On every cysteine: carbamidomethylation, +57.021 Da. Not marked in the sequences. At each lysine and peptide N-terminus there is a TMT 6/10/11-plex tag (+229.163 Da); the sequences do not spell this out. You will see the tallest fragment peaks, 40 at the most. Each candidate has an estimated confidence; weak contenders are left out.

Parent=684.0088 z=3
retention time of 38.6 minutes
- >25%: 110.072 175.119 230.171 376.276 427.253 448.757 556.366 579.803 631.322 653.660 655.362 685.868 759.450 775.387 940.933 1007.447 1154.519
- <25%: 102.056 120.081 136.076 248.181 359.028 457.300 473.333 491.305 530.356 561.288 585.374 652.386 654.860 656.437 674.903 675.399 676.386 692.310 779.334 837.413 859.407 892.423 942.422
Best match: VVTTEHFDLSQEMER (almost certain)
Molecular formula: C85[13C]4H141N22[15N]O30S | Monoisotopic mass: 2049.0040 Da | Matched intensity: 42% | Cleavages seen: 7 of 14 | Measured neutral mass: 2049.005 Da | Stretches of unproven order: V1-E5, Q11-E14
Annotated peaks: 175.119: y1; 692.310: y5; 779.334: y6; 892.423: y7; 1007.447: y8; 1154.519: y9; 759.450: b5; 448.757: b6^2; 579.803: b8^2; 102.056: E immonium; 110.072: H immonium; 120.081: F immonium; 230.171: tag ion

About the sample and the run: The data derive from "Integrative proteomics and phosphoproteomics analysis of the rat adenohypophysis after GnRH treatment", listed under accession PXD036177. Sample from Rattus norvegicus. Conditions of this sample: material: adenohypophysis; multiplexed conditions: negative control and GnRH (gonadorelin) treated. The digest was prepared with trypsin. Spectra were recorded on Q Exactive HF using HCD fragmentation.